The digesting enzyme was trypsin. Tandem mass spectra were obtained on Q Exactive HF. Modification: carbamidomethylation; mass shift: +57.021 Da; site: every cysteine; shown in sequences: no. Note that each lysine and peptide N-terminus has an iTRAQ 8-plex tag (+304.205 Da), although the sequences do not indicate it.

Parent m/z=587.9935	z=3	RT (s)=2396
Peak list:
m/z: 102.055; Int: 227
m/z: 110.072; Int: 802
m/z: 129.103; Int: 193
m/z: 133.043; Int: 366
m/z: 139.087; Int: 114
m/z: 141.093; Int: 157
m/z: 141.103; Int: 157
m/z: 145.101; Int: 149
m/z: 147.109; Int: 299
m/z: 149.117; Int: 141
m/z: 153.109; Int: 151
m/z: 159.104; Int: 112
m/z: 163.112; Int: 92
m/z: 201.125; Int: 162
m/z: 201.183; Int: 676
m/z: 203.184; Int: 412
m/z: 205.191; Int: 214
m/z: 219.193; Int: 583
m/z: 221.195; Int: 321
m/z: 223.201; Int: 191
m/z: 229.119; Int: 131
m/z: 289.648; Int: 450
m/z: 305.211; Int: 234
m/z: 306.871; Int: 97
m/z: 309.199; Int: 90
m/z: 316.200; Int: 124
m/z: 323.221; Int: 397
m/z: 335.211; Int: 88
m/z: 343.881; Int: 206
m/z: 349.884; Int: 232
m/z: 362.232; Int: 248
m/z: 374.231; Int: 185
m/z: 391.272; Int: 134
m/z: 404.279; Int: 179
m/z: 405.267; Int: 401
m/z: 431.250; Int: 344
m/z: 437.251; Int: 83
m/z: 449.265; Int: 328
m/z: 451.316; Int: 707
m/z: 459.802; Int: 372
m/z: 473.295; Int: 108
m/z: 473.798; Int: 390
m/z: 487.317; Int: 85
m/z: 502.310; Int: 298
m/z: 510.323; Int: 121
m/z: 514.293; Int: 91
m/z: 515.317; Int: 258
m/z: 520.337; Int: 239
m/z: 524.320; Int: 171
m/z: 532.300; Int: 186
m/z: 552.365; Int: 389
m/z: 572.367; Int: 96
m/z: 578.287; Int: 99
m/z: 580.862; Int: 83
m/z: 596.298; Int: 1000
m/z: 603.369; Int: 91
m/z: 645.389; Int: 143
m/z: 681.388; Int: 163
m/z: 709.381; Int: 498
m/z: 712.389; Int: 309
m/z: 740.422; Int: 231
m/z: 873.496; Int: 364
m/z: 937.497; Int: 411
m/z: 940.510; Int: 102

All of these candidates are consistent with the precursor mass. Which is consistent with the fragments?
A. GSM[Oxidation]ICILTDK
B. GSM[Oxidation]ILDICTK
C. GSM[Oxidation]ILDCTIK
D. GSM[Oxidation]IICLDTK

B, i.e. GSM[Oxidation]ILDICTK. Compare the matched b and y ions: 5 for A, 9 for B, 7 for C and 7 for D.

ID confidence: high
Identified fragments: 133.043 is Imm-C(cam), 305.211 is whole tag, 362.232 is b_1, 431.250 is b_2-H2O, 449.265 is b_2, 451.316 is y_1, 532.300 is b_3-CH4SO, 552.365 is y_2, 578.287 is b_3-H2O, 596.298 is b_3, 681.388 is a_4, 709.381 is b_4, 712.389 is y_3, 873.496 is b_6-CH4SO, 937.497 is b_6, 940.510 is y_5